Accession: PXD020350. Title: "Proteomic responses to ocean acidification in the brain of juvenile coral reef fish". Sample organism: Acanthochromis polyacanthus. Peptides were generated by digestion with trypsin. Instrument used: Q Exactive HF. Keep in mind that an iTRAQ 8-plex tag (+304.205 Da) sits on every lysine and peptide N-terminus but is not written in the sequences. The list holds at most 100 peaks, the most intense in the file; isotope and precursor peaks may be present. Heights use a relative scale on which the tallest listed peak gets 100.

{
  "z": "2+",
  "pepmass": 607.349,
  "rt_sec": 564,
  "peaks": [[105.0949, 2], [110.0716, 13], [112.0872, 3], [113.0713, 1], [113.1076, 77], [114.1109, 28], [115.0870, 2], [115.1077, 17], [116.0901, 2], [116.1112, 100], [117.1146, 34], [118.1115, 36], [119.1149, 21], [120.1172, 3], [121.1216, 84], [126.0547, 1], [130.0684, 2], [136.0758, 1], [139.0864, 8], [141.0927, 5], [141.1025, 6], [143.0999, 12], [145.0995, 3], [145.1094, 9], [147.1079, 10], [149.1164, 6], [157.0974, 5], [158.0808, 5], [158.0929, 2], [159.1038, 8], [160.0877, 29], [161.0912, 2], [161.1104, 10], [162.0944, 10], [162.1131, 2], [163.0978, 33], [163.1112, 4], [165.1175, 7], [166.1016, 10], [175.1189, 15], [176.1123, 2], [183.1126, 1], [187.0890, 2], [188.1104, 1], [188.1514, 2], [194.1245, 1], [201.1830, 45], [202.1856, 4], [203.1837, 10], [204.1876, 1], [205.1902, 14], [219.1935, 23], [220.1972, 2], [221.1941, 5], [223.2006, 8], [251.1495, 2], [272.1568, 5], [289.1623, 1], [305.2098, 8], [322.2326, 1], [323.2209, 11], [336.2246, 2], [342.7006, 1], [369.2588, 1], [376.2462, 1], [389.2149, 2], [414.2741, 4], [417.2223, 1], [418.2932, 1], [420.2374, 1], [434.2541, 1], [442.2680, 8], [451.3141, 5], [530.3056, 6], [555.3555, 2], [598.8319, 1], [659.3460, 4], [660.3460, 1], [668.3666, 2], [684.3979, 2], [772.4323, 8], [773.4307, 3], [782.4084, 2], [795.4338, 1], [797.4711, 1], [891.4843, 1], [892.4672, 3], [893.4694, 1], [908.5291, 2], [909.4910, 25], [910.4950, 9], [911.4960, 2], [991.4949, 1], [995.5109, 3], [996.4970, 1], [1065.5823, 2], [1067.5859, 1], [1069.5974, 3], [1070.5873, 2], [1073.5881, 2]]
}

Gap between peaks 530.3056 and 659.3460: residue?
They sit 129.0404 apart, and that matches glutamate (E) (residue mass 129.0426).

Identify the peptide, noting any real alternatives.
HLELQNR, probability 99%

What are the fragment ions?
116.11 is reporter ion; 121.12 is reporter ion; 113.11 is reporter ion; 118.11 is reporter ion; 117.11 is reporter ion; 114.11 is reporter ion; 119.11 is reporter ion; 115.11 is reporter ion; 175.12 is y1; 110.07 is Imm-H; 772.43 is y6; 305.21 is cleaved tag; 442.27 is b1; 530.31 is y4; 659.35 is y5; 414.27 is a1; 112.09 is Imm-R-NH3; 120.12 is reporter ion; 773.43 is y6 M+1; 684.40 is b3; 158.09 is y1-NH3; 555.36 is b2; 660.35 is y5 M+1; 289.16 is y2; 417.22 is y3; 598.83 is p-NH3 2+

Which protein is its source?
Neuronal intermediate filament family member 2 (A0A3Q1G6P4), residues 98 to 104.

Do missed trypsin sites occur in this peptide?
Count: 0.

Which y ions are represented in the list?
y1, y2, y3, y4, y5 and y6.